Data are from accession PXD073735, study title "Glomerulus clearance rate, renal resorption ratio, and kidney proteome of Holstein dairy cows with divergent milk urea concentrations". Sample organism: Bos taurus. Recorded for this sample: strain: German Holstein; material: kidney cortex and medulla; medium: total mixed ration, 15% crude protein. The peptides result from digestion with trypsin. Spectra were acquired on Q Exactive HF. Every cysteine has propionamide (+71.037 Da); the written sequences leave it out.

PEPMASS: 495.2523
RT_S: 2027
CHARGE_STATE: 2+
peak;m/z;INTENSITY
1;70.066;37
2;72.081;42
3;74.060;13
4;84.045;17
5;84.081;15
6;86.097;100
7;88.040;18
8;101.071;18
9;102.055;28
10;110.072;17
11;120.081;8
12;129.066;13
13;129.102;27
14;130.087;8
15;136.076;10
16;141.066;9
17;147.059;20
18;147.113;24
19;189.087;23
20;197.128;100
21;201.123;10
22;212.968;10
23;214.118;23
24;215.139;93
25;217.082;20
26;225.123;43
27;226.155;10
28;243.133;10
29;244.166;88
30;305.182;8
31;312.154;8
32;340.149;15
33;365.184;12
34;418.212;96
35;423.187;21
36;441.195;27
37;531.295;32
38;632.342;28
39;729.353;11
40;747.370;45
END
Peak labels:
70.066 → imm. P
74.060 → imm. T
84.045 → imm. E-H2O
84.081 → imm. K-NH3
86.097 → imm. L/I
88.040 → imm. D
102.055 → a1
129.102 → y1-H2O
130.087 → y1-NH3
147.113 → y1
189.087 → int(DT-CO)
215.139 → a2
217.082 → int(DT)
225.123 → b2-H2O
226.155 → y2-H2O
243.133 → b2
244.166 → y2
340.149 → b3-H2O
365.184 → y6-H2O++
418.212 → y3
441.195 → b4-H2O
531.295 → y4
632.342 → y5
729.353 → y6-H2O
747.370 → y6
Rank 1: ELDTICPK (confidence 99%)
Modified residues: only the fixed ones | Formula: C42H72N10O15S | Theoretical neutral mass: 988.4899 Da | Mass error: +0.1 ppm | Intensity explained: 73% | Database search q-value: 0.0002 | Taxon: Bos taurus